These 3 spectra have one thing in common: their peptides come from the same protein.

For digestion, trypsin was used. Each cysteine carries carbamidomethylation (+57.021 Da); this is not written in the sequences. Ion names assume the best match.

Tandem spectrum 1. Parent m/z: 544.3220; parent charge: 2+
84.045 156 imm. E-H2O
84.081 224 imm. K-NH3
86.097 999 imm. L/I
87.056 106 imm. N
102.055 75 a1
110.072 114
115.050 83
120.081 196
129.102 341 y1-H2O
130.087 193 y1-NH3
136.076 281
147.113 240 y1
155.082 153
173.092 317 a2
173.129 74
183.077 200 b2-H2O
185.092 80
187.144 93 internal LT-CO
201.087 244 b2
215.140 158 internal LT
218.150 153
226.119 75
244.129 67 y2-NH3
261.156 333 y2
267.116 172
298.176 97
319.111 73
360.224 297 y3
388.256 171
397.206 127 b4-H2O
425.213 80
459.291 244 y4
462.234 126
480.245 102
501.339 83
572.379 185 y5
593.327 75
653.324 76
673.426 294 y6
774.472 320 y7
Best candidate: EALTTLVVNK (prob. 99%)

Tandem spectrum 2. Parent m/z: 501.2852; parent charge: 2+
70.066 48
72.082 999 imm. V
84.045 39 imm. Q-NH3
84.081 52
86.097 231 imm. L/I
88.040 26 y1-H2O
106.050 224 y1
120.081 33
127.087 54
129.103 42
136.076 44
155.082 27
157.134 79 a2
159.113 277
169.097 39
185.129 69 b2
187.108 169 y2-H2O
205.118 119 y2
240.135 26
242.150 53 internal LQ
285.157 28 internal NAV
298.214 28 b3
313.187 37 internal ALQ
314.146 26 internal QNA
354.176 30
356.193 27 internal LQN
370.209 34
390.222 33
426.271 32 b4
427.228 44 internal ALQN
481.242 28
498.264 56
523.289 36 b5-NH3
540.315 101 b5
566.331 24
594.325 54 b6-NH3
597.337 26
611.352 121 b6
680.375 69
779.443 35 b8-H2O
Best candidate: IALQNAVSVS (prob. 99%)

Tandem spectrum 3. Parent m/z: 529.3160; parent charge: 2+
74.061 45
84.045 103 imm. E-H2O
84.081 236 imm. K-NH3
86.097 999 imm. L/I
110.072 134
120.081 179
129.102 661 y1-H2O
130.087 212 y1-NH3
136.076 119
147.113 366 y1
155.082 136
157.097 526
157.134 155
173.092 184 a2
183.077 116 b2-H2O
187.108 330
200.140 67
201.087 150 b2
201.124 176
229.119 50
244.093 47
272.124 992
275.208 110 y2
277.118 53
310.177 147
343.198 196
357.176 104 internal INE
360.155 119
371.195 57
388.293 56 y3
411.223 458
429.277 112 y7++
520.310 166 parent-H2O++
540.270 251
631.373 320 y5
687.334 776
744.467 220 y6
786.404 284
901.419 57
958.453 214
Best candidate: EAIINELKK (prob. 99%)

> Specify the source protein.
Chaperonin GroEL (groEL, P42383, Helicobacter pylori).

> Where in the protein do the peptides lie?
EAIINELKK (124-132), EALTTLVVNK (256-265), IALQNAVSVS (499-508).

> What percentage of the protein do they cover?
A total of 29 of 546 residues (5%).